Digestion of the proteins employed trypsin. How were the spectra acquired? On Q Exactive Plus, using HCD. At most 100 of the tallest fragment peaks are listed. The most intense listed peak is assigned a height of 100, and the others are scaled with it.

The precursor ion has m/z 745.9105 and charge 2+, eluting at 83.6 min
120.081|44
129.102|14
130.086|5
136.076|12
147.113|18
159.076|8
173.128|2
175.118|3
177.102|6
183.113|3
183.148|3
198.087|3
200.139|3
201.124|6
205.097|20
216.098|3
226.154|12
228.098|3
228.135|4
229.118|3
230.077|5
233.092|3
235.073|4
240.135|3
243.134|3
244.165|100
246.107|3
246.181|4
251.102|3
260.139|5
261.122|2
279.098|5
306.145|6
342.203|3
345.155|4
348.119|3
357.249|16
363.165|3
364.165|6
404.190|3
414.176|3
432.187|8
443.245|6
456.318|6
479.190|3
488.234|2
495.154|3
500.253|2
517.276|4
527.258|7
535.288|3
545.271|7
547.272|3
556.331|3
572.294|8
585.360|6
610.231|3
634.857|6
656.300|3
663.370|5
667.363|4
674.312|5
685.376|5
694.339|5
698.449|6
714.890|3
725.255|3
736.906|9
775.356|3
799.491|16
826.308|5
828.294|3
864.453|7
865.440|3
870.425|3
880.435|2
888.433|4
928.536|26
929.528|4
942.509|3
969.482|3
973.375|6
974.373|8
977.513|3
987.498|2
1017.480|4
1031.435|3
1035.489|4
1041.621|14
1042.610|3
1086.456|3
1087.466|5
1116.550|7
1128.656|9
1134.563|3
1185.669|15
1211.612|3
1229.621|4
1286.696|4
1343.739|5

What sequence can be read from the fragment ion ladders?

Neutral mass 1489.806 Da (precursor m/z 745.9105, 2+).

y ladder (C-terminus first), start = water + proton (19.018):
y1 147.113: +128.095 = K
y2 244.165: +97.052 = P
y3 357.249: +113.084 = L/I
y4 456.318: +99.069 = V
y5 585.360: +129.042 = E
y6 698.449: +113.089 = L/I
y7 799.491: +101.042 = T
y8 928.536: +129.045 = E
y9 1041.621: +113.085 = L/I
y10 1128.656: +87.035 = S
y11 1185.669: +57.013 = G
y13 1343.739: +158.070 = perhaps A + S, or G + T (order unknown)
MH+ - last y ion: 147.07 = F

b series, read from the N-terminus, beginning at a proton (1.007):
b2 205.097: +204.090 = perhaps F + G (order unknown)
b3 306.145: +101.048 = T
b4 363.165: +57.020 = G
b 1035.489: +672.324 = a gap, left open
b 1134.563: +99.074 = V
Taking water and the last b ion from MH+ leaves 338.24 = a gap, left open

Between the cleavages of b 205.097 and y 1343.739, by the precursor mass: 57.02 = G

The sequence assigned to this spectrum is FGTGSLETLEVIPK, and its computed mass is 1489.803 Da. The ladders do not distinguish L from I.

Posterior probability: 99%
Assigned peaks: 120.08: Imm-F, 129.10: y1-18, 130.09: y1-17, 147.11: y1, 159.08: int(GT), 173.13: int(SL-28), 177.10: a2, 183.11: int(SL-18), 198.09: int(GTG-18), 201.12: int(SL), 205.10: b2, 216.10: int(GTG), 226.15: y2-18, 228.10: int(TGS-18), 229.12: int(EV), 243.13: int(LE), 244.17: y2, 246.11: int(TGS), 306.15: b3, 342.20: int(LEV), 345.16: b4-18, 357.25: y3, 363.17: b4, 432.19: b5-18, 456.32: y4, 545.27: b6-18, 585.36: y5, 634.86: y12-18^2+, 663.37: y13-18^2+, 674.31: b7-18, 698.45: y6, 736.91: precursor-18^2+, 775.36: b8-18, 799.49: y7, 928.54: y8, 1017.48: b10-18, 1035.49: b10, 1041.62: y9, 1116.55: b11-18, 1128.66: y10, 1134.56: b11, 1185.67: y11, 1343.74: y13